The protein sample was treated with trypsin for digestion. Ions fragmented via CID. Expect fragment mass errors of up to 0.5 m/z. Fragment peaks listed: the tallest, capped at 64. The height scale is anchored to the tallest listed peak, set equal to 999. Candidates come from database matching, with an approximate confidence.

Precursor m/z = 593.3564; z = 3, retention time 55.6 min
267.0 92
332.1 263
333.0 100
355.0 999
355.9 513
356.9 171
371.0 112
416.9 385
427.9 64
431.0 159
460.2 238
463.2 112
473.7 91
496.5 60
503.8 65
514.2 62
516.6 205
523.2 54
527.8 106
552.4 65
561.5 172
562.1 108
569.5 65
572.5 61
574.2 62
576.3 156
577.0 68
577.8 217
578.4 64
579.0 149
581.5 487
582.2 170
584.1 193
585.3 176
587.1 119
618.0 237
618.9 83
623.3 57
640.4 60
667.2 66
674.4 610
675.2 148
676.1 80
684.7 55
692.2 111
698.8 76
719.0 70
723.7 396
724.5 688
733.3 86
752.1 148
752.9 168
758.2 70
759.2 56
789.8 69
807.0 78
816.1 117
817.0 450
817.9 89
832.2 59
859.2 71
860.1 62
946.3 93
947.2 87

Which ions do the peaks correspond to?
y3+ 332.1
y4+ 431.0
y8+ 859.2
y9+ 946.3
y9++ 473.7
y10++ 523.2
b7+ 733.3
b8++ 416.9
b9++ 460.2
b10++ 503.8
b11++ 561.5
b12++ 618.0
b13++ 674.4
b14++ 723.7
b15++ 752.9
b16++ 817.0
y6-NH3+ 640.4
b4-NH3+ 463.2

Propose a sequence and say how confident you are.
LRPIPVGVSSDLLVGQK
Confidence in the match: very strong, 99%

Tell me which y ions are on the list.
y3, y4, y8, y9 and y10.

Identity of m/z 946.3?
m/z 946.3: y9+, the last 9 residues (SSDLLVGQK), charge 1+.

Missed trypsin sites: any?
Zero missed sites.